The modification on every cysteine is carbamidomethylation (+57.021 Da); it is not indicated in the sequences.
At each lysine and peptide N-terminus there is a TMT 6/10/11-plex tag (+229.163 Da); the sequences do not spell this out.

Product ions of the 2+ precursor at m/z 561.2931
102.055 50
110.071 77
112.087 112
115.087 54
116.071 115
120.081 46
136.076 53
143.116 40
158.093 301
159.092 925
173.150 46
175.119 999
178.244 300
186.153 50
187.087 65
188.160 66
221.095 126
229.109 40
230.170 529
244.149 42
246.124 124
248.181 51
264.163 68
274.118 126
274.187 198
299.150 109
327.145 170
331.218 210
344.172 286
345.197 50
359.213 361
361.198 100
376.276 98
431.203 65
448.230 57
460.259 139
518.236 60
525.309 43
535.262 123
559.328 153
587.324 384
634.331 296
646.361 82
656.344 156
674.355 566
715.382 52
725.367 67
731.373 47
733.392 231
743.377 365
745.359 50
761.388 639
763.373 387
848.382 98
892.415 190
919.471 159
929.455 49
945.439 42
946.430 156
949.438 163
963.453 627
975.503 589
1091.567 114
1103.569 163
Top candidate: EEVSSWR, 0.99
Modified residues: only the fixed ones
Formula: C46[13C]4H77N12[15N]O16
Species: Homo sapiens
Neutral mass: 1120.572 Da
Order taken from the database: none
Peak assignments: 175.119 = y1 | 159.092 = immonium W | 761.388 = b5 | 674.355 = b4 | 230.170 = whole tag | 763.373 = y6 | 587.324 = b3 | 743.377 = b5-H2O | 359.213 = b1 | 158.093 = y1-NH3 | 634.331 = y5 | 344.172 = y2-NH3 | 733.392 = a5 | 331.218 = a1 | 656.344 = b4-H2O | 559.328 = a3 | 460.259 = a2 | 274.118 = internal SW | 246.124 = internal SW-CO | 535.262 = y4 | 112.087 = immonium R-NH3 | 361.198 = y2 | 646.361 = a4 | 431.203 = y3-NH3 | 518.236 = y4-NH3 | 448.230 = y3 | 102.055 = immonium E | 745.359 = y6-H2O | 929.455 = b6-H2O

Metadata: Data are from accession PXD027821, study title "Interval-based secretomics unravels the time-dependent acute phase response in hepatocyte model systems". The sample derives from Homo sapiens. The sample: material: secretome (cell culture supernatant). Protease for the digest: trypsin. Spectra were acquired on Q Exactive.